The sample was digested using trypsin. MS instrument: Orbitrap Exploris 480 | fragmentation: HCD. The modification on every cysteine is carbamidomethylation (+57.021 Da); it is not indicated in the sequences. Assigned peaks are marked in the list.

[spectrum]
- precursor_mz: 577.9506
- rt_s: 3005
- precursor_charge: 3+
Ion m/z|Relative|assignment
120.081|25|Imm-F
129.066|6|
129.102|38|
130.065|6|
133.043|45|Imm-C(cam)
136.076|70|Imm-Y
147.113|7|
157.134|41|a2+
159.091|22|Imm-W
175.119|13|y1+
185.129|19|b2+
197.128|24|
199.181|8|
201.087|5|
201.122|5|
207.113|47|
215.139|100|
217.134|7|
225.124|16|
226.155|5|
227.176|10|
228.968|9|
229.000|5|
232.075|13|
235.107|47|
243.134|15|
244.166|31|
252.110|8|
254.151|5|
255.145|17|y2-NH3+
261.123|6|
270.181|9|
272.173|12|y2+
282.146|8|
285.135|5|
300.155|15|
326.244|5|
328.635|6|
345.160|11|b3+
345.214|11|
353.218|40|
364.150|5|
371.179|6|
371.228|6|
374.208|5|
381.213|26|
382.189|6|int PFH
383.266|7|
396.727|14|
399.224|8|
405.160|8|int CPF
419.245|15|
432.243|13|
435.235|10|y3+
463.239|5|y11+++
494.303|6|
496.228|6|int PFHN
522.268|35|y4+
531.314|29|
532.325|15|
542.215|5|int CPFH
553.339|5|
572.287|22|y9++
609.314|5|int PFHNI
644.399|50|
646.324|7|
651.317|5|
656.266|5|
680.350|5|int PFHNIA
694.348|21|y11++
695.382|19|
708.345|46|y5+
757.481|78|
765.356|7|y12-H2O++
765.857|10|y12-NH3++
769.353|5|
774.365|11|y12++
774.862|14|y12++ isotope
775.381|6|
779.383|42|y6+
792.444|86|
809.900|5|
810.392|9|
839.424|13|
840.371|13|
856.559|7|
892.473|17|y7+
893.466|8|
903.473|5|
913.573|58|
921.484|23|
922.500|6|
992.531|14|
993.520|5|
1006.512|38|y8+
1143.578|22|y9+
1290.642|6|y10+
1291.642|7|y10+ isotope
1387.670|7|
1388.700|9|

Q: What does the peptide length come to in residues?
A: The peptide has 14 residues.

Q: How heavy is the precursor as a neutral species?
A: With 1.00728 as the proton mass, (m/z − 1.00728) × 3 = 1730.830 Da.

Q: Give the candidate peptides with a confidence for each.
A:
* IACPFHNIAWSYPR [firm]
Looks chimeric with: EIGVIIVSTPK [z=2] - 147.113 y1+, 243.134 b2+, 244.166 y2+, 300.155 b3+, 345.214 y3+, 399.224 b4+, 432.243 y4+, 531.314 y5+, 644.399 y6+, 757.481 y7+, 913.573 y9+